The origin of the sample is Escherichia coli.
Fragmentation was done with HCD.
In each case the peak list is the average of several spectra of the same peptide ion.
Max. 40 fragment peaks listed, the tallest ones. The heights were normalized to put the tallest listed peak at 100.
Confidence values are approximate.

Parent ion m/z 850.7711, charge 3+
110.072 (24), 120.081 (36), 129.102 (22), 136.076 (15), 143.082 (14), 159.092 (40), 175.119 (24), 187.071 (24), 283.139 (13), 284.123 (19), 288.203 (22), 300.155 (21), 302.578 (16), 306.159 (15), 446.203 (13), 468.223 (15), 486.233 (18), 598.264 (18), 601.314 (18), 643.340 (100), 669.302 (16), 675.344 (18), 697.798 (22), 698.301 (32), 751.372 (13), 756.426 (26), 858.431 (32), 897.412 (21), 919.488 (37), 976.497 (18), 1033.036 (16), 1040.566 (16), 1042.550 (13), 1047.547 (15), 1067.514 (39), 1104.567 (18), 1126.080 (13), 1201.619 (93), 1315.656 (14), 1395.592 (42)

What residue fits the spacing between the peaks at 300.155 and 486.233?
Subtraction gives 186.078, which matches the residue mass of tryptophan (W) (186.079).

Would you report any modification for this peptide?
The answer is no.

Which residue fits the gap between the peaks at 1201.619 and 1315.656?
Difference 114.037, in line with asparagine (N) (residue mass 114.043).

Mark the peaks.
- y1 +R, 175.119
- y2 +L, 288.203
- y5 +PEE, 643.340
- y6 +I, 756.426
- y7 +Y, 919.488
- y8 +Q, 1047.547
- y9 +G, 1104.567
- y10 +P, 1201.619
- y10 2+, 601.314
- y11 +N, 1315.656
- y16 2+, 976.497
- y17 2+ +I, 1033.036
- y18 2+ +W, 1126.080
- b2 +EG, 187.071
- b3 +I, 300.155
- b4 +W, 486.233
- b11 2+, 675.344
- b4-H2O, 468.223
- internal PGQ, 283.139
- internal PGQY, 446.203
- Imm-H, 110.072
- Imm-Y, 136.076
- Imm-W, 159.092

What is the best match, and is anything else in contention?
EGIWIEKLEHNPGQYIPEELR
Match confidence: confident, 99%

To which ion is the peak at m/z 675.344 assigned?
The peak at m/z 675.344 is assigned to b11 2+, which represents the first 11 residues (EGIWIEKLEHN), charge 2+.